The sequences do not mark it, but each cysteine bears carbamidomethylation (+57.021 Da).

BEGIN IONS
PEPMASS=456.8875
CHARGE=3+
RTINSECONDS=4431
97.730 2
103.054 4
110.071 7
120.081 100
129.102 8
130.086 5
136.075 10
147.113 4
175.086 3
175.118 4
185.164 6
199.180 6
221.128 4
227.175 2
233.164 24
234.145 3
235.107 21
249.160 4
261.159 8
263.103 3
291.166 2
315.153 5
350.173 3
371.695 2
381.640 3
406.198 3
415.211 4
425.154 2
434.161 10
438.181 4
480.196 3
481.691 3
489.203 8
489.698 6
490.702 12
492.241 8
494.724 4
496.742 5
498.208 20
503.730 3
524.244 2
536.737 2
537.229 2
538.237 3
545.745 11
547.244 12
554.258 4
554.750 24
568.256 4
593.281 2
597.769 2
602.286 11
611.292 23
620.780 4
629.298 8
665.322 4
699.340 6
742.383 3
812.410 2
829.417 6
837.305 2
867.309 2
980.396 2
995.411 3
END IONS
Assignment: FLIPNASQPESK, carrying a calcium ion in place of two protons (+37.947 Da) at an undetermined site (prob. 0.40) / other (prob. 0.60)
Peak labels: imm(F) (120.081), y(1)-H2O+ (129.102), y(1)-NH3+ (130.086), y(1)+ (147.113), LI-CO internal (199.180), LI internal (227.175), a(2)+ (233.164), y(2)+ (234.145), b(2)+ (261.159), y(9)-H2O++ (489.203), y(9)-NH3++ (489.698), y(9)++ (498.208), y(10)-H2O++ (545.745), y(10)++ (554.750), y(11)-H2O++ (602.286), y(11)++ (611.292), y(9)+ (995.411)

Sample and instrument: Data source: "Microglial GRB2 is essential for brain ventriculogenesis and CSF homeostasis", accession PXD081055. Species: Mus musculus. Sample details: material: whole brain; genotype: microglia-specific Grb2 knockout (Cx3cr1-Cre Grb2 fl/fl); health: hydrocephalus. Proteolysis: trypsin. Instrument: Q Exactive Plus, HCD.